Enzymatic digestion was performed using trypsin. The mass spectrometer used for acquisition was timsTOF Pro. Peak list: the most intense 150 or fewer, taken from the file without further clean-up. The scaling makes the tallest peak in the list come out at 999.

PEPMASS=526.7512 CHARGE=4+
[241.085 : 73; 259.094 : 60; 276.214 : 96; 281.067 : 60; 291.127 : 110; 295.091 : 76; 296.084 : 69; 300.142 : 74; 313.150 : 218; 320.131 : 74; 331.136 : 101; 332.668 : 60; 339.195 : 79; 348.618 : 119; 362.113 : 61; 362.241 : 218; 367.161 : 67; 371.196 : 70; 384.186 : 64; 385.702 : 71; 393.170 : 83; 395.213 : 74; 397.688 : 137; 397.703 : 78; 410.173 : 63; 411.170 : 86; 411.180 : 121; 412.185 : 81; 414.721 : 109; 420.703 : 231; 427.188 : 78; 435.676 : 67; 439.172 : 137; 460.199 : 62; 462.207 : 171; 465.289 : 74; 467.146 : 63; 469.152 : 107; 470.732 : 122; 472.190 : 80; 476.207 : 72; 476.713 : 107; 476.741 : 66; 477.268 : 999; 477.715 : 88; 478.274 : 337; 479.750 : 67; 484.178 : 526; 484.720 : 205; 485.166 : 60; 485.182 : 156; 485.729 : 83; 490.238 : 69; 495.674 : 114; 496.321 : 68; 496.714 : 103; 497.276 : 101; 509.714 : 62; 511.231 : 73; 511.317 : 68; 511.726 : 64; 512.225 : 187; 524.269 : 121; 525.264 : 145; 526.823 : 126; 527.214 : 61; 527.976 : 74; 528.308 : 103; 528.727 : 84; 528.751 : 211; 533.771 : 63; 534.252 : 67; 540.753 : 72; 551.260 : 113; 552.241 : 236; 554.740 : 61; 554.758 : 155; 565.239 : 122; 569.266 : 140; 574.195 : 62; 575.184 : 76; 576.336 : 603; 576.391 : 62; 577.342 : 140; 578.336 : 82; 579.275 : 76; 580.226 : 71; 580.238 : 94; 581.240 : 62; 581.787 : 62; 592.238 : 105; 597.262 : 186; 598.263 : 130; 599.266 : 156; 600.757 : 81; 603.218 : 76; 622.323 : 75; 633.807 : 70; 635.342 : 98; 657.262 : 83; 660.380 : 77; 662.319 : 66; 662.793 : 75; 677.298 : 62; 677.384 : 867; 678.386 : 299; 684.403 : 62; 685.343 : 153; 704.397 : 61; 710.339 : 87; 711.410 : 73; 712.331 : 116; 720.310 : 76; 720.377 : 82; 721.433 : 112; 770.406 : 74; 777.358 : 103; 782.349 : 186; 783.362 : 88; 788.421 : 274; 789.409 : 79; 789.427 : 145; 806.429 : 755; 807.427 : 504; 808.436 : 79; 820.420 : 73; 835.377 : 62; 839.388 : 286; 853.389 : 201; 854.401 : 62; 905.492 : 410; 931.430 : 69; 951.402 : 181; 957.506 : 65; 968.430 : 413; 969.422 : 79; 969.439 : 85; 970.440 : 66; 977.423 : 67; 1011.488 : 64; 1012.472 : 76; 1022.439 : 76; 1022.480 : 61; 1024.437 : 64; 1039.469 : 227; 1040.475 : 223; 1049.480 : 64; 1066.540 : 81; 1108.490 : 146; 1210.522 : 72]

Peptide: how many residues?
Length: 17 residues.

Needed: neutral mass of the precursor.
A neutral mass of 2102.976 Da follows from (m/z − 1.00728) × 4.

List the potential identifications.
WC[Carbamidomethyl]HLLEEAC[Carbamidomethyl]IDTVDSKK (confidence 0.99)

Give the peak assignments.
339.20 y6²⁺; 362.24 y3; 411.18 int. C[Carbamidomethyl]HL; 477.27 y4; 478.27 y4 13C; 484.18 b3; 484.72 b7²⁺; 485.18 b3 13C; 511.23 b8-H2O²⁺; 524.27 int. C[Carbamidomethyl]HLL; 569.27 a4; 576.34 y5; 577.34 y5 13C; 597.26 b4; 598.26 b4 13C; 677.38 y6; 678.39 y6 13C; 710.34 b5; 839.39 b6; 905.49 y8; 968.43 b7; 969.44 b7 13C; 970.44 b7 13C2; 1039.47 b8; 1040.48 b8 13C

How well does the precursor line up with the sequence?
The m/z calculates to 526.7514, so the error is -0.4 ppm.

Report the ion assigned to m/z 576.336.
The peak at m/z 576.336 is the ion y5, which here means the last 5 residues (VDSKK), charge 1+.

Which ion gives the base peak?
Identity of m/z 477.268: y4 - the last 4 residues (DSKK), charge 1+.